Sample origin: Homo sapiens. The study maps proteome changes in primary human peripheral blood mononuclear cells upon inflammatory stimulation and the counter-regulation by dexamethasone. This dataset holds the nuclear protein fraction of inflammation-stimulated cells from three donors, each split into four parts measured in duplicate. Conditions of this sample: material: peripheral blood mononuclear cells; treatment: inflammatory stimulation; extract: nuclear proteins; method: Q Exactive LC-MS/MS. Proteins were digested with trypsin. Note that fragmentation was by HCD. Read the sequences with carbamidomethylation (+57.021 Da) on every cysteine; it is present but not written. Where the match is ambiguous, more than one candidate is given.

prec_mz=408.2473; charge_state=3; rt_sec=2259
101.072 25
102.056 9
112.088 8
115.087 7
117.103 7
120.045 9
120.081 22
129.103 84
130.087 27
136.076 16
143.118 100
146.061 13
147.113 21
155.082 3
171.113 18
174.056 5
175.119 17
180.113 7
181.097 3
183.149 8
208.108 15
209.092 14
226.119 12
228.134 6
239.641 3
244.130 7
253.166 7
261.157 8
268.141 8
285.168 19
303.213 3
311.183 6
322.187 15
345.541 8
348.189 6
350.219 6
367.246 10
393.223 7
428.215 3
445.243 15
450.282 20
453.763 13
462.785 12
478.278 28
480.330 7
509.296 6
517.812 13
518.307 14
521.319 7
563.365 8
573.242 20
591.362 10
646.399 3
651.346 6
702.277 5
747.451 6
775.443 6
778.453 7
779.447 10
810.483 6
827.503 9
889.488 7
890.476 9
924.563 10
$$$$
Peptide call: AVQPLRLPSNK
Confidence: 0.99
Chemical formula: C54H95N17O15; Calculated monoisotopic mass: 1221.7194 Da; Intensity explained: 47%; Backbone bonds with an ion: 7 of 10; Taxon: Homo sapiens; Measured neutral mass: 1221.720 Da; Order not fixed by the main ion series: A1-V2, L5-L7
Peak identities: y1 +K (147.113), y2 +N (261.157), y3 +S (348.189), y4 +P (445.243), y7 +LRL (827.503), y8 +P (924.563), y8(2+) (462.785), b2 +AV (171.113), y1-H2O (129.103), y1-NH3 (130.087), y2-NH3 (244.130), y4-NH3 (428.215), y7-NH3 (810.483), y9-H2O(2+) (517.812), a2 (143.118), int PLR (367.246), int PLRL (480.330), Imm-Q (101.072), Imm-R-NH3 (112.088)